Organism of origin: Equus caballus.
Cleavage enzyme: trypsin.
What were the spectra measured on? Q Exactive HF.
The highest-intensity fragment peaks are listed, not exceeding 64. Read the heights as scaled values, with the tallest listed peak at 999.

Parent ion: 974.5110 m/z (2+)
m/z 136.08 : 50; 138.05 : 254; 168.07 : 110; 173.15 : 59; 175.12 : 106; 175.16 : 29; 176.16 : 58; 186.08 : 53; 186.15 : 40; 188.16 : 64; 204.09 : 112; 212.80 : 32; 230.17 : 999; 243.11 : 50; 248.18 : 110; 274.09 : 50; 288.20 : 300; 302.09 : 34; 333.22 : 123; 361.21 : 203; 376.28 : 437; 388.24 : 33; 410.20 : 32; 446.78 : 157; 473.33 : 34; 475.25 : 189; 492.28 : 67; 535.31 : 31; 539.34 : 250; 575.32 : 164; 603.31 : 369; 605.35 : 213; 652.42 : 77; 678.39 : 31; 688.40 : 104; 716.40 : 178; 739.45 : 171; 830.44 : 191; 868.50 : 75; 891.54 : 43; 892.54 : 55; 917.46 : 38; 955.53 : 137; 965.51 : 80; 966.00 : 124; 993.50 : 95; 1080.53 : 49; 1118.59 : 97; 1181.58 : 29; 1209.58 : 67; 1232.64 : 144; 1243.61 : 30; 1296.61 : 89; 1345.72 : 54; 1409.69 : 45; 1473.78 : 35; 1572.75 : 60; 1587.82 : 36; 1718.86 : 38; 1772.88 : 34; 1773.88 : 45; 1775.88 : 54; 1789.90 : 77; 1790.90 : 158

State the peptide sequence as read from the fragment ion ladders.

With m/z 974.5110 and charge 2+, the precursor has a neutral mass of 1947.007 Da.

y ladder, starting at 19.018 for water plus a proton, read from the C-terminus:
y1 376.28: +357.26 = K(+229.16)
y2 539.34: +163.06 = Y
y3 652.42: +113.08 = L/I
y4 739.45: +87.03 = S
y5 868.50: +129.05 = E
y6 955.53: +87.03 = S
y7 1118.59: +163.06 = Y
y8 1232.64: +114.05 = N
y9 1345.72: +113.08 = L/I
y10 1473.78: +128.06 = Q
y11 1587.82: +114.04 = N
Subtracting the last y ion from MH+: 360.19 = M with the terminal +229.16

Series: b; read from: N-terminus; start: a proton (1.007):
b1 361.21: +360.20 = M with the terminal +229.16
b2 475.25: +114.04 = N
b3 603.31: +128.06 = Q
b4 716.40: +113.09 = L/I
b5 830.44: +114.04 = N
b6 993.50: +163.06 = Y
b7 1080.53: +87.03 = S
b8 1209.58: +129.05 = E
b9 1296.61: +87.03 = S
b10 1409.69: +113.08 = L/I
b11 1572.75: +163.06 = Y
From the last b ion up to MH+ less water: 357.25 = K(+229.16)

The spectrum matches [+229.1629]-MNQINYSESLYK[+229.1629], whose calculated mass is 1947.018 Da. The mass differences alone cannot distinguish L from I.

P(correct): 0.99
Peak identities: {"136.08": "imm Y", "230.17": "whole tag", "243.11": "internal-NQ", "333.22": "a1", "361.21": "b1", "376.28": "y1", "475.25": "b2", "539.34": "y2", "575.32": "a3", "603.31": "b3", "652.42": "y3", "688.40": "a4", "716.40": "b4", "739.45": "y4", "830.44": "b5", "868.50": "y5", "955.53": "y6", "965.51": "precursor-18^2+", "966.00": "precursor-17^2+", "993.50": "b6", "1080.53": "b7", "1118.59": "y7", "1181.58": "a8", "1209.58": "b8", "1232.64": "y8", "1296.61": "b9", "1345.72": "y9", "1409.69": "b10", "1473.78": "y10", "1572.75": "b11", "1587.82": "y11"}